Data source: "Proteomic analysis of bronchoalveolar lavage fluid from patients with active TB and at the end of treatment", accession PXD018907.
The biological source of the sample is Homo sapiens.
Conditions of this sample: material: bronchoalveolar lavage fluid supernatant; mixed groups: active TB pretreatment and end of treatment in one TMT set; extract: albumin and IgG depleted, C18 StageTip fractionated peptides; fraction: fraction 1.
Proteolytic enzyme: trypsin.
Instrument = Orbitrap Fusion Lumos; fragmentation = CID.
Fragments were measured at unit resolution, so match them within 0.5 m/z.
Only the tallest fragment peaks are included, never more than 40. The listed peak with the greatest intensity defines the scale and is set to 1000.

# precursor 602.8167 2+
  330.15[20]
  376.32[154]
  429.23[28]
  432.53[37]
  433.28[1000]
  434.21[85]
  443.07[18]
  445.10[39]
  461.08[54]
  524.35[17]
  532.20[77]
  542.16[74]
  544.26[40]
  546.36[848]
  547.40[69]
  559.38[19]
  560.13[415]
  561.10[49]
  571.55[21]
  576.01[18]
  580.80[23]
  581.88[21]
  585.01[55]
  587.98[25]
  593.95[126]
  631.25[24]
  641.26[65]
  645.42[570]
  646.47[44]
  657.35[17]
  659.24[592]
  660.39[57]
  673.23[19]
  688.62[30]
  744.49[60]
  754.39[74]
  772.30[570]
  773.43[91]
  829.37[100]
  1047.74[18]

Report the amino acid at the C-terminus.
K (lysine).

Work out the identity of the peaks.
376.32 -> y1, 433.28 -> y2, 434.21 -> y2 iso1, 443.07 -> b4-H2O, 461.08 -> b4, 532.20 -> a5, 542.16 -> b5-H2O, 546.36 -> y3, 547.40 -> y3 iso1, 560.13 -> b5, 561.10 -> b5 iso1, 593.95 -> prec-H2O 2+, 631.25 -> a6, 641.26 -> b6-H2O, 645.42 -> y4, 646.47 -> y4 iso1, 659.24 -> b6, 660.39 -> b6 iso1, 744.49 -> y5, 754.39 -> b7-H2O, 772.30 -> b7, 773.43 -> b7 iso1, 829.37 -> b8

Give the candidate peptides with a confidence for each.
DDDDVVIGK(+229.16) - very strong, 99%

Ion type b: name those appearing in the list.
b4, b5, b6, b7 and b8.

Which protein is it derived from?
Actin-related protein 2/3 complex subunit 2 (ARPC2, O15144), residues 171 to 179.

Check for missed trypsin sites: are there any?
Zero missed sites.

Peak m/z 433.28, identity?
The signal at m/z 433.28 is annotated y2: the last 2 residues (GK), charge 1+.